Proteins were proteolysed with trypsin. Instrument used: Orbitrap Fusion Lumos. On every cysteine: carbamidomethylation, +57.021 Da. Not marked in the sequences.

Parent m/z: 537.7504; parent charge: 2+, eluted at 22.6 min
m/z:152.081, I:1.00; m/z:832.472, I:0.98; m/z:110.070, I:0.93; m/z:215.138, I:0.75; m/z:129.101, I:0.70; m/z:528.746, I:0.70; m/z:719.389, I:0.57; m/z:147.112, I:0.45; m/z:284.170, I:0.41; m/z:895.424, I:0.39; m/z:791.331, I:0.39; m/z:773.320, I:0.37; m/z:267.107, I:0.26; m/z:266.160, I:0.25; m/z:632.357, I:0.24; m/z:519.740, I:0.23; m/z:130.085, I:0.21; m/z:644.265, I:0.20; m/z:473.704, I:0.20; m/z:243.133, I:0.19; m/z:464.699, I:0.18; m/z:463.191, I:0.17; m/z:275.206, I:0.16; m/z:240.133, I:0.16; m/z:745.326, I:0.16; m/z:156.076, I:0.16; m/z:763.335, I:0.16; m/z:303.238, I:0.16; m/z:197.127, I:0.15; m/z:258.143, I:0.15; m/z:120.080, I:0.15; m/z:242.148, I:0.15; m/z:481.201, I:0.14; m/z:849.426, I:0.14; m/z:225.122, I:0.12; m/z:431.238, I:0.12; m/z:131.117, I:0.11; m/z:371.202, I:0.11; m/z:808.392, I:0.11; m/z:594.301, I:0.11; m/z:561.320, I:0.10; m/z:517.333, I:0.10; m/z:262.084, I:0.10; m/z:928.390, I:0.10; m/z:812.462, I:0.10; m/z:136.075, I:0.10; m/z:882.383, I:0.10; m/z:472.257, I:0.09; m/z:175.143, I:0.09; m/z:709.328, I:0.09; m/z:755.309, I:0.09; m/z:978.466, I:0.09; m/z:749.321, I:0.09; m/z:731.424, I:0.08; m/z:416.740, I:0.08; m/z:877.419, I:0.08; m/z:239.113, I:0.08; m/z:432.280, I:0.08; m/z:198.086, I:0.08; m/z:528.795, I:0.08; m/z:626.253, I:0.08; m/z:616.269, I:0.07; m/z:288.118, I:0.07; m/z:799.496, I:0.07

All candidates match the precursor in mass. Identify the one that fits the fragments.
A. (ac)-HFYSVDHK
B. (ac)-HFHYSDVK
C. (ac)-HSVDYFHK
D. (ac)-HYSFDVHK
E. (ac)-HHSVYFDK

C, (ac)-HSVDYFHK.

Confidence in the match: fairly high
Labelled peaks: {"147.11": "y1", "284.17": "y2", "431.24": "y3", "594.30": "y4", "709.33": "y5", "808.39": "y6", "895.42": "y7", "267.11": "b2", "481.20": "b4", "644.27": "b5", "791.33": "b6", "928.39": "b7", "464.70": "b7(2+)", "129.10": "y1-H2O", "130.09": "y1-NH3", "266.16": "y2-H2O", "877.42": "y7-H2O", "463.19": "b4-H2O", "626.25": "b5-H2O", "773.32": "b6-H2O", "152.08": "a1", "239.11": "a2", "616.27": "a5", "763.34": "a6", "528.75": "prec-H2O(2+)", "110.07": "imm H", "120.08": "imm F", "136.08": "imm Y"}